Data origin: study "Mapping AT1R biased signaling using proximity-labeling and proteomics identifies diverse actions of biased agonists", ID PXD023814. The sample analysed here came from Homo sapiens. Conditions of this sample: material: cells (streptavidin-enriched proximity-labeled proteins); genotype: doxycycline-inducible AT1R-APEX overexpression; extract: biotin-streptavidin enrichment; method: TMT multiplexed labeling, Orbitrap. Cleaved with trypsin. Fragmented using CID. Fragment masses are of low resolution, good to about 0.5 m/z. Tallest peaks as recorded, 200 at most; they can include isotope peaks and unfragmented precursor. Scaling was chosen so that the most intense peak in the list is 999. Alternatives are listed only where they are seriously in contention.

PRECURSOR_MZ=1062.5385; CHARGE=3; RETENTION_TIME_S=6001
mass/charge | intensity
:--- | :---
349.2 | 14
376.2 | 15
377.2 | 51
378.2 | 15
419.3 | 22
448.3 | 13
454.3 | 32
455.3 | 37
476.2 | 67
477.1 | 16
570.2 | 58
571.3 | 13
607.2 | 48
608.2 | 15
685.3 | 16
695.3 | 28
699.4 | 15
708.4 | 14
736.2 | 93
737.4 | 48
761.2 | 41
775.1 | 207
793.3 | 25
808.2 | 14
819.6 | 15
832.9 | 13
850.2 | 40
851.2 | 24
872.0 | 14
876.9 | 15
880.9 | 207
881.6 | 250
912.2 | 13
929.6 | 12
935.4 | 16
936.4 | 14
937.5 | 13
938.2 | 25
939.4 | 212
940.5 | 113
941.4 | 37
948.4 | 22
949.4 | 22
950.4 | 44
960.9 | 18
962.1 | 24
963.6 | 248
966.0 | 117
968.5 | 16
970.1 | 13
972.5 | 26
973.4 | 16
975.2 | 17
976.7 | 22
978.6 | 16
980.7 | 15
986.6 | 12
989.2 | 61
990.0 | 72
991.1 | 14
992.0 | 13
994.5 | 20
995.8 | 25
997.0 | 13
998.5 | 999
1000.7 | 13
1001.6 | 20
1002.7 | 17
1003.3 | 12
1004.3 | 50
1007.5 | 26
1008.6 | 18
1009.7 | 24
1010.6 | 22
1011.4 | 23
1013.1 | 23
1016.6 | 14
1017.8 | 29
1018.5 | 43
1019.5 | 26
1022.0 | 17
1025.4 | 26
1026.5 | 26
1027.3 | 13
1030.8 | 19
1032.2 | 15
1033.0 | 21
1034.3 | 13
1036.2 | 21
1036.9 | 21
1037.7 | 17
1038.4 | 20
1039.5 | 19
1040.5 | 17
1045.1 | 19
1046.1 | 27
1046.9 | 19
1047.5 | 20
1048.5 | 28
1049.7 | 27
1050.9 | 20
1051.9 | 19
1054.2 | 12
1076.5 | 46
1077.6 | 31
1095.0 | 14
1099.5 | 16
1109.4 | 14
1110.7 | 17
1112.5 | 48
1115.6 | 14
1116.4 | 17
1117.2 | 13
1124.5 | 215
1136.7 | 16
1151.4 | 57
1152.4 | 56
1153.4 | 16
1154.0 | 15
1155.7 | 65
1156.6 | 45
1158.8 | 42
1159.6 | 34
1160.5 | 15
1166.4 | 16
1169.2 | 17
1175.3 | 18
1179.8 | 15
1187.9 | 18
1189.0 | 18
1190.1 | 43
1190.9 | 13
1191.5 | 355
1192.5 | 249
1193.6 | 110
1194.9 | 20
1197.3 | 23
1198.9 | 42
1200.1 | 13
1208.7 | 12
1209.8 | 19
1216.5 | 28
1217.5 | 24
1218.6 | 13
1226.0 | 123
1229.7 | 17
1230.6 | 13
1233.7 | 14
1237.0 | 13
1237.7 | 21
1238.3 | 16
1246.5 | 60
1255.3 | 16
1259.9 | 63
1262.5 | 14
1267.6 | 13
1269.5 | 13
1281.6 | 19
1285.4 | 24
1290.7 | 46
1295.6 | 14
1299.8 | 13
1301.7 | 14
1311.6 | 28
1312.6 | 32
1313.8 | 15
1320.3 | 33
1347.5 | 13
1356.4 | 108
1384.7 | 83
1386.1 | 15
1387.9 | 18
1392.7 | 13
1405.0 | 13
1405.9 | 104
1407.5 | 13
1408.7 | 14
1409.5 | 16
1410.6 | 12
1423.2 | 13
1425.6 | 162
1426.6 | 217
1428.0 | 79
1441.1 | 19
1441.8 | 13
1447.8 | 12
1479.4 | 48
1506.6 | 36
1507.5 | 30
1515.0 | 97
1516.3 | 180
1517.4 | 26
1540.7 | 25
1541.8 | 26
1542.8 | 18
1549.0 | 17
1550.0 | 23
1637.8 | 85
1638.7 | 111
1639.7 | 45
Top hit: [TMT6plex]-FVMEGGLLDK[TMT6plex]PDNC[Carbamidomethyl]PDMLFELMR, 0.99
Formula: C135[13C]8H227N31[15N]2O40S4 | Theoretical neutral mass: 3184.5835 Da | Intensity explained: 32% | Cleavages seen: 16 of 22
What each peak is:
y3: 419.3
y5: 695.3
y7: 939.4
y9: 1151.4
y10: 1311.6
y11: 1425.6
y12: 1540.7
y13: 1637.8
y18^2+: 1197.3
y19^2+: 1226.0
b1: 377.2
b2: 476.2
b3: 607.2
b4: 736.2
b5: 793.3
b7: 963.6
b8: 1076.5
b9: 1191.5
b10^2+: 775.1
b12^2+: 880.9
b16^2+: 1124.5
b1 iso1: 378.2
b2 iso1: 477.1
b3 iso1: 608.2
b4 iso1: 737.4
y7 iso1: 940.5
b8 iso1: 1077.6
b9 iso1: 1192.5
y12 iso1: 1541.8